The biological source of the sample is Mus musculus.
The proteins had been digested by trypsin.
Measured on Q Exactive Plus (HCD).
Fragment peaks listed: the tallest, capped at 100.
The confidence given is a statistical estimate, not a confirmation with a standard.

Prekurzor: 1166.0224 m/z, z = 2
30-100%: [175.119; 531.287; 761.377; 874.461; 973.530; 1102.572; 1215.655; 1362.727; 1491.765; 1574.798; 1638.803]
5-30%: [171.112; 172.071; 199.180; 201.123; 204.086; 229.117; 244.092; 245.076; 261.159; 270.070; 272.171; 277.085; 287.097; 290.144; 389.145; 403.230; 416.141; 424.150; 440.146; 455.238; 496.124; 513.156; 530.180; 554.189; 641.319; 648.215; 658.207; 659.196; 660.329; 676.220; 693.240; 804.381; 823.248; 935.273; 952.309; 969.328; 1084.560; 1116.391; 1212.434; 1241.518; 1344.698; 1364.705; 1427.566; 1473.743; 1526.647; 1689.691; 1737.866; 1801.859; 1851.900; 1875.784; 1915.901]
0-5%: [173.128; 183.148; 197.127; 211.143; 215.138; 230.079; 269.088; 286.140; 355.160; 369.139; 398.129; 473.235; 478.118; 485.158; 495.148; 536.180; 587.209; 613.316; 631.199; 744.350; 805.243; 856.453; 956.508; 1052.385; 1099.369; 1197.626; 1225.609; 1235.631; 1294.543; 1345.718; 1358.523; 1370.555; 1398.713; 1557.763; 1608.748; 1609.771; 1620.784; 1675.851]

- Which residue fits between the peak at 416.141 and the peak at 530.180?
  The gap amounts to 114.039; the matching residue is asparagine (N) at residue mass 114.043.

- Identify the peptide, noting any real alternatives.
  NGDENYM[Oxidation]EFLEVLTEQLDR - 99%

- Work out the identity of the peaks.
  172.071 is b2, 175.119 is y1, 197.127 is internal-LT-H2O, 201.123 is internal-EV-CO, 215.138 is internal-LT, 229.117 is internal-EV, 244.092 is internal-EN, 245.076 is internal-DE, 261.159 is internal-FL, 269.088 is b3-H2O, 270.070 is b3-NH3, 277.085 is internal-M[Oxidation]E, 287.097 is b3, 290.144 is y2, 398.129 is b4-H2O, 403.230 is y3, 416.141 is b4, 424.150 is internal-M[Oxidation]EF, 440.146 is internal-YM[Oxidation]E, 513.156 is b5-NH3, 530.180 is b5, 531.287 is y4, 554.189 is internal-ENYM[Oxidation], 660.329 is y5, 676.220 is b6-NH3, 693.240 is b6, 744.350 is y6-NH3, 761.377 is y6, 823.248 is b7-NH3, 856.453 is y7-H2O, 874.461 is y7, 952.309 is b8-NH3, 956.508 is y8-NH3, 969.328 is b8, 973.530 is y8, 1084.560 is y9-H2O, 1099.369 is b9-NH3, 1102.572 is y9, 1116.391 is b9, 1215.655 is y10, 1344.698 is y11-H2O, 1358.523 is b11, 1362.727 is y11, 1473.743 is y12-H2O, 1491.765 is y12, 1574.798 is y13-CH4SO, 1620.784 is y13-H2O, 1638.803 is y13, 1737.866 is y14-CH4SO, 1801.859 is y14, 1851.900 is y15-CH4SO, 1915.901 is y15